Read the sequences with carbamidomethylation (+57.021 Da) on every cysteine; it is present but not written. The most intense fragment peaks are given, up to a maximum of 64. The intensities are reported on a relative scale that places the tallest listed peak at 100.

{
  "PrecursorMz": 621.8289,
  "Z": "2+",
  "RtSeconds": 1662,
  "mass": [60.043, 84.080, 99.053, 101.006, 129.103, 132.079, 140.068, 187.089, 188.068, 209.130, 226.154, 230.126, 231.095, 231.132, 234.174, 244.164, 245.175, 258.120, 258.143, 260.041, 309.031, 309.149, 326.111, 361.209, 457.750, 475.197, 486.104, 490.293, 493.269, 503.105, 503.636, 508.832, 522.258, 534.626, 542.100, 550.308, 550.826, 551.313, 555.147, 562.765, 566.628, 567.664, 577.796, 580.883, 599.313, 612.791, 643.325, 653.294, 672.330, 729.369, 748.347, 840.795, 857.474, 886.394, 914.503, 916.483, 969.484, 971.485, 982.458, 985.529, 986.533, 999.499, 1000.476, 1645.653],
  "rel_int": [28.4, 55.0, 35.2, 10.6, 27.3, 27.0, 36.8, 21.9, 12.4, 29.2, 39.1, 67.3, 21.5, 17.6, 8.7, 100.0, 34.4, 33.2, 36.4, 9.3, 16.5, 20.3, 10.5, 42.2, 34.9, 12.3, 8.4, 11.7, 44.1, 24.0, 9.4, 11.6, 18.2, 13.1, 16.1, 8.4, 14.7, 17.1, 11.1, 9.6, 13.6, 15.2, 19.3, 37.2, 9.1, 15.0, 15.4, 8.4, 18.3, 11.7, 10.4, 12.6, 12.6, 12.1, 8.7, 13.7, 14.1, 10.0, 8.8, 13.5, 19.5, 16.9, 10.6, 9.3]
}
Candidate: AWAGKEENIPK, 99%
PTMs: none
Formula: C56H87N15O17
Intensity explained: 39%
Bonds covered: 7 of 10
Precursor neutral mass: 1241.643 Da
Residues the ladder does not order: A1-W2, E7-N8, P10-K11
Labelled peaks:
* 84.080 = imm K-NH3
* 129.103 = y(1)-H2O+
* 226.154 = y(2)-H2O+
* 230.126 = a(2)+
* 244.164 = y(2)+
* 258.120 = b(2)+
* 457.750 = y(8)++
* 493.269 = y(9)++
* 577.796 = y(10)-NH3++
* 643.325 = b(6)+
* 729.369 = y(6)+
* 857.474 = y(7)+
* 886.394 = b(8)+
* 914.503 = y(8)+
* 982.458 = b(9)-NH3+
* 985.529 = y(9)+
* 999.499 = b(9)+

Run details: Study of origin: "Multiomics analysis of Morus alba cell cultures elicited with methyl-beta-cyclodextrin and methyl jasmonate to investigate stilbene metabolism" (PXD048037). Sampled organism(s): Morus alba. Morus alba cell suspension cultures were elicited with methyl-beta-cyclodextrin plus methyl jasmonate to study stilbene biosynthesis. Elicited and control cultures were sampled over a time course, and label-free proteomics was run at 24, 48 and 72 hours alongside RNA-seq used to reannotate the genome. Sample conditions: material: suspension culture cells; extract: total protein, phenol extraction, tryptic digest. The protein sample was treated with trypsin for digestion. Fragment spectra were generated by CID and measured on 6550 iFunnel Q-TOF LC/MS.